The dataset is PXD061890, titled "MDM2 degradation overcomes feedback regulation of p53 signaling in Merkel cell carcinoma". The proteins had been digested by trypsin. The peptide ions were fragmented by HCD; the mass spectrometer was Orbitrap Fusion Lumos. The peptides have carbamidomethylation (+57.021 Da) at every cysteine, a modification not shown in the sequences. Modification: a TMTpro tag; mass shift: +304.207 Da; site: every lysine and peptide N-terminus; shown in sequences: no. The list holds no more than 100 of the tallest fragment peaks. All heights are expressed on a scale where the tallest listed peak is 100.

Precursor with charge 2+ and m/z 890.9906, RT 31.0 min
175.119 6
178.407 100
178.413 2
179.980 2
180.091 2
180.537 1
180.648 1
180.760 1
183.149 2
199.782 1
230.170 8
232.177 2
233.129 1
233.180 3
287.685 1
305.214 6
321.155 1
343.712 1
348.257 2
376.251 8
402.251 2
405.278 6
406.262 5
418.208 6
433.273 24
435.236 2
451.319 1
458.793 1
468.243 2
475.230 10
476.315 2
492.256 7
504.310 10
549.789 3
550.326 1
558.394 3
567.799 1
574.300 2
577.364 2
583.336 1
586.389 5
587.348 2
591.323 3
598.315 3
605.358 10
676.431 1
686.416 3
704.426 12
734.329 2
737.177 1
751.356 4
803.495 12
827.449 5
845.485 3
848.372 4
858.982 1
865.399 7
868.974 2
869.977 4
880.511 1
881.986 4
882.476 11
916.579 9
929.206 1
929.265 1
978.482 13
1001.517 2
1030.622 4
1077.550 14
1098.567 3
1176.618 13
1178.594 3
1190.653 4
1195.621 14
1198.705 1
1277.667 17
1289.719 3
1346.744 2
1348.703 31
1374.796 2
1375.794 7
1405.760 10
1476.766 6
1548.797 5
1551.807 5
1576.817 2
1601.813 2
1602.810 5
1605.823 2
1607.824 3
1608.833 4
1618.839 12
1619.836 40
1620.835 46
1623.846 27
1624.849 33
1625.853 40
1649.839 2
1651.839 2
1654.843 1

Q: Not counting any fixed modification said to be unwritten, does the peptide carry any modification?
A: No, nothing to report.

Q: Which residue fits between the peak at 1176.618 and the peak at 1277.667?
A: The step is 101.049; threonine (T) has residue mass 101.048 and matches it.

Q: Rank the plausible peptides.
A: QATVVLNCVGPYR
Reliability: confident

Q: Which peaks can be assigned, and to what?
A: {"175.12": "y(1)", "305.21": "intact tag", "321.16": "y(2)-NH3", "405.28": "a(1)", "418.21": "y(3)-NH3", "433.27": "b(1)", "435.24": "y(3)", "475.23": "y(4)-NH3", "476.32": "a(2)", "492.26": "y(4)", "504.31": "b(2)", "574.30": "y(5)-NH3", "577.36": "a(3)", "587.35": "b(3)-H2O", "591.32": "y(5)", "605.36": "b(3)", "676.43": "a(4)", "686.42": "b(4)-H2O", "704.43": "b(4)", "734.33": "y(6)-NH3", "751.36": "y(6)", "803.50": "b(5)", "848.37": "y(7)-NH3", "865.40": "y(7)", "881.99": "prec-H2O^2", "882.48": "prec-NH3^2", "916.58": "b(6)", "978.48": "y(8)", "1030.62": "b(7)", "1077.55": "y(9)", "1176.62": "y(10)", "1190.65": "b(8)", "1277.67": "y(11)", "1289.72": "b(9)", "1346.74": "b(10)", "1348.70": "y(12)"}